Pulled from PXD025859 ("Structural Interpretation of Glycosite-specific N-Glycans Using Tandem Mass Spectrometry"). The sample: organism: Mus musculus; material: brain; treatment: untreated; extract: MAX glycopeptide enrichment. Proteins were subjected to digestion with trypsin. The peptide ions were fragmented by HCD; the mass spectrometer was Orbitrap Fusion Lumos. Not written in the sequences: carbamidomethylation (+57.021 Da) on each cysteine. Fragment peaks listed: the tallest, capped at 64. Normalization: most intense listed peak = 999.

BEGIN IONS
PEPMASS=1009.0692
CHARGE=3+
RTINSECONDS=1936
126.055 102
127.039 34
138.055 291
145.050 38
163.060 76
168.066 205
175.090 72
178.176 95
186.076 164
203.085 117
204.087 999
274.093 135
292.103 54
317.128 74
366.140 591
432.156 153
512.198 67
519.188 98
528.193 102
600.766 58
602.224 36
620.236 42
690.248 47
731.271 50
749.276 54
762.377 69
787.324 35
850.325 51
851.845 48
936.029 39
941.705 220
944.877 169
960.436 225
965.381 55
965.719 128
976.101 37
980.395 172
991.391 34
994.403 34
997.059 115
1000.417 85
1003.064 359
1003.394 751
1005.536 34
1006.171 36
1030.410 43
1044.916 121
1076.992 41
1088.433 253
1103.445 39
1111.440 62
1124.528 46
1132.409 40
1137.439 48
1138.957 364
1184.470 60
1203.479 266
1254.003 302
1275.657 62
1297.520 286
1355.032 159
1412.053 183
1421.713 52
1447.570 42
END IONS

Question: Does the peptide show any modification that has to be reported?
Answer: No modification to report.

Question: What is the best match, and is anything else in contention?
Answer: MANDSTETSEAGEEEEDHEGDSENKER
Reliability: secure

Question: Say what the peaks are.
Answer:
p-NH3 3+	1003.39
y20 2+	1138.96
p-H2O 3+	1003.06
y22 2+	1254.00
y23 2+	1297.52
y21 2+	1203.48
y19 2+	1088.43
y25 3+	941.71
y25 2+	1412.05
y17 2+	980.40
y16 2+	944.88
y24 2+	1355.03
b4	432.16
y26 3+ 13C	965.72
y18 2+	1044.92
b2	203.09
b5	519.19
b3	317.13
a2	175.09
y6	762.38
y10 2+	600.77
y26 3+	965.38
b7	749.28
b8	850.33
b7-H2O	731.27
b11	1137.44
y14 2+	851.85
y26 2+	1447.57
b6	620.24
b21 2+	1132.41
b6-H2O	602.22
y13 2+	787.32